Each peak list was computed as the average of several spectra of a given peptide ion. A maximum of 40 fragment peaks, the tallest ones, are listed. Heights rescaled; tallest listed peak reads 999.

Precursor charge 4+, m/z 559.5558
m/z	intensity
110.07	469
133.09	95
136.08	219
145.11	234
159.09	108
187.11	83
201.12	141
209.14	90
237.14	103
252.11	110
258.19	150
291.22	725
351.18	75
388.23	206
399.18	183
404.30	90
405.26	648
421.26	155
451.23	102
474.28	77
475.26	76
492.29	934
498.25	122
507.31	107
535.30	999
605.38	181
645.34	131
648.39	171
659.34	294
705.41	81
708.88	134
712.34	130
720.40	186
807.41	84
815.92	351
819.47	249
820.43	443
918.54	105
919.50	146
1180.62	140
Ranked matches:
1. (+144.10)-LYNLGDVFNHVVDISNK(+144.10)	almost certain, 99%
Chemical formula: C96[13C]6H159N25[15N]2O29; Calculated monoisotopic mass: 2234.1939 Da; Matched intensity: 93%; Cleavages seen: 15 of 16; Order not shown by the fragments: F8-N9
Fragment ions:
110.07	469	imm H
133.09	95	?
136.08	219	imm Y
145.11	234	whole tag
159.09	108	?
187.11	83	?
201.12	141	int IS
209.14	90	int HV-CO
237.14	103	int HV
252.11	110	int NH
258.19	150	b1+
291.22	725	y1+
351.18	75	int NHV
388.23	206	y2-NH3+
399.18	183	int FNH
404.30	90	?
405.26	648	y2+
421.26	155	b2+
451.23	102	int HVVD
474.28	77	y3-H2O+
475.26	76	y3-NH3+
492.29	934	y3+
498.25	122	int VFNH
507.31	107	a3+
535.30	999	b3+
605.38	181	y4+
645.34	131	?
648.39	171	b4+
659.34	294	b10++
705.41	81	b5+
708.88	134	b11++
712.34	130	?
720.40	186	y5+
807.41	84	b13-NH3++
815.92	351	b13++
819.47	249	y6+
820.43	443	b6+
918.54	105	y7+
919.50	146	b7+
1180.62	140	b9+

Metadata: Derived from Plasmodium falciparum. Fragmentation was carried out by HCD.